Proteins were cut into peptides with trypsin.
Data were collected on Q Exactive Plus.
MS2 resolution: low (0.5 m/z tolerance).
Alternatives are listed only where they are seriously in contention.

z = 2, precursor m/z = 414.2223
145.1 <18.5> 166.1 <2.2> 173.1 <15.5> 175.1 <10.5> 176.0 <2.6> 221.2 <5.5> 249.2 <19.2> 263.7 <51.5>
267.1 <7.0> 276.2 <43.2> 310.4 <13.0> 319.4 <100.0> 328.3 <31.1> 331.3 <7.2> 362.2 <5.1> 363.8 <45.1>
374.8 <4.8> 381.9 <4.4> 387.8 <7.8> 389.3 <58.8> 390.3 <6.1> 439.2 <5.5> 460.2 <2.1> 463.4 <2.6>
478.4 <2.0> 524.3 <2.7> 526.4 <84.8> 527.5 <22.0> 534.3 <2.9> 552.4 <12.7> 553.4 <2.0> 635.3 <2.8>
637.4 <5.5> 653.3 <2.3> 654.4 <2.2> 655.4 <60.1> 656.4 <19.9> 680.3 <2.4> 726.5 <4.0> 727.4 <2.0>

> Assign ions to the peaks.
175.1  y1 +R
276.2  y2 +T
389.3  y3 +L
526.4  y4 +H
263.7  y4++
655.4  y5 +E
328.3  y5++
726.5  y6 +A
363.8  y6++
173.1  b2 +TA
439.2  b4 +EH
552.4  b5 +L
653.3  b6 +T
637.4  y5-H2O
534.3  b5-H2O
635.3  b6-H2O
145.1  a2
524.3  a5
390.3  y3 isotope
527.5  y4 isotope
553.4  b5 isotope
656.4  y5 isotope
727.4  y6 isotope

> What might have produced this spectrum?
TAEHLTR
ID confidence: 99%
Other candidates: none close

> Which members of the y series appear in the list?
y1, y2, y3, y4, y5 and y6.